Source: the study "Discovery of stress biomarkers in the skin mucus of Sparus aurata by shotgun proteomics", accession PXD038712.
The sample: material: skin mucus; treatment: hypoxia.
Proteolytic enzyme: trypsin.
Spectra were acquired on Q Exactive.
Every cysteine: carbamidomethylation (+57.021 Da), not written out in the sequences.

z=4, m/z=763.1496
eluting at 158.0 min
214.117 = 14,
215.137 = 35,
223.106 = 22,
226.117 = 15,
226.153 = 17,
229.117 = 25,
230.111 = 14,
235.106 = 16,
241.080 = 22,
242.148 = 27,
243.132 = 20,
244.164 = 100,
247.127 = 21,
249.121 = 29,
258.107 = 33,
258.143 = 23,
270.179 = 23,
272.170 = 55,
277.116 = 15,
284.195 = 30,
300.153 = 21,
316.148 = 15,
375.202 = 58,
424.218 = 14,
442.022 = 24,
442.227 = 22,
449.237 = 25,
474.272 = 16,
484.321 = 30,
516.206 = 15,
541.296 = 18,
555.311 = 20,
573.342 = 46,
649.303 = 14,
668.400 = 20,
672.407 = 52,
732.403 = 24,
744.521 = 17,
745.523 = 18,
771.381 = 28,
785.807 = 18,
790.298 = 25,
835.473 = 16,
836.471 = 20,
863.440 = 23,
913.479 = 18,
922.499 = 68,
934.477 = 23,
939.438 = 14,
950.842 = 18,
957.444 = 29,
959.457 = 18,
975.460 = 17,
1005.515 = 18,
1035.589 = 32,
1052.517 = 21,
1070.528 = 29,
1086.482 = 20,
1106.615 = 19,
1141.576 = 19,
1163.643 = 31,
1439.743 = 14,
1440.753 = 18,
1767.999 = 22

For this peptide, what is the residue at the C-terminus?
Lysine, symbol K.

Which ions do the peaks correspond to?
y2 +PK (244.164), y3 +M (375.202), y4 +V (474.272), y5 +V (573.342), y6 +V (672.407), y7 +Y (835.473), y8 +S (922.499), y9 +I (1035.589), y10 +A (1106.615), y11 +G (1163.643), y13 +EF (1439.743), b3 +GLV (270.179), b5 +DG (442.227), b6 +V (541.296), b8 +TE (771.381), b10 +AD (957.444), b11 +L (1070.528), y2-H2O (226.153), b5-H2O (424.218), b10-H2O (939.438), b11-H2O (1052.517), int(DL) (229.117), int(QE-CO) (230.111), int(LQ) (242.148), int(EF-CO) (249.121), int(QE) (258.107), int(GVT) (258.143), int(EF) (277.116), int(ADL) (300.153), int(SYVV) (449.237), y13 iso1 (1440.753)

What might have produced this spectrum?
GLVDGVTEADLVEALQEFGAISYVVVMPK
Confidence: confident, 99%

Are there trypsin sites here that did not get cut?
None were missed.

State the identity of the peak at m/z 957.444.
That's b10 at m/z 957.444, in other words the first 10 residues (GLVDGVTEAD), charge 1+.

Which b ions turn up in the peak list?
b3, b5, b6, b8, b10 and b11.